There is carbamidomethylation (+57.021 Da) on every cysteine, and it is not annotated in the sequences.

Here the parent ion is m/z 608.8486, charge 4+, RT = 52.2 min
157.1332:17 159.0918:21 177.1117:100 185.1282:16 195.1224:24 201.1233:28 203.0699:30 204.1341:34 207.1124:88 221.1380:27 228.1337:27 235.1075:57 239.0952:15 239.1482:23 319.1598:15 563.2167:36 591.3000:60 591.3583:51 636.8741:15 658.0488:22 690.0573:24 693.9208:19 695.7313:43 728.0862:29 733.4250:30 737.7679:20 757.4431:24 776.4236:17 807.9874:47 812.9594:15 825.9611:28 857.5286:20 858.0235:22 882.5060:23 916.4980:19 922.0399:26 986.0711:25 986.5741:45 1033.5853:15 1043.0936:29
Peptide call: YALNGAEVTKIVMQRLVKVDGK (prob. 90%)
Calculated monoisotopic mass: 2431.3621 Da; Precursor error: +1.3 ppm; Cleavages seen: 9 of 21; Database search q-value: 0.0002; From protein: Small ribosomal subunit protein eS4 (RpS4, P41042); Protein's organism: Drosophila melanogaster; Stretches of unproven order: Y1-A2, G5-A6, T9-I11, V12-V19, G21-K22
Annotated peaks:
| m/z | ion |
|---|---|
| 204.13 | y2+ |
| 207.11 | a2+ |
| 235.11 | b2+ |
| 319.16 | y3+ |
| 636.87 | y11++ |
| 695.73 | y19+++ |
| 733.43 | y20+++ |
| 807.99 | y14++ |
| 857.53 | y15++ |
| 858.02 | y15++ 13C |
| 922.04 | y16++ |
| 986.07 | y18++ |
| 986.57 | y18++ 13C |
| 1043.09 | y19++ |

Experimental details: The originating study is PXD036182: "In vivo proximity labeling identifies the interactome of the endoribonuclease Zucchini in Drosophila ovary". Species: Drosophila melanogaster. The sample: material: ovary; extract: streptavidin-enriched biotinylated peptides. Digested with trypsin. MS instrument: Orbitrap Eclipse | fragmentation: HCD.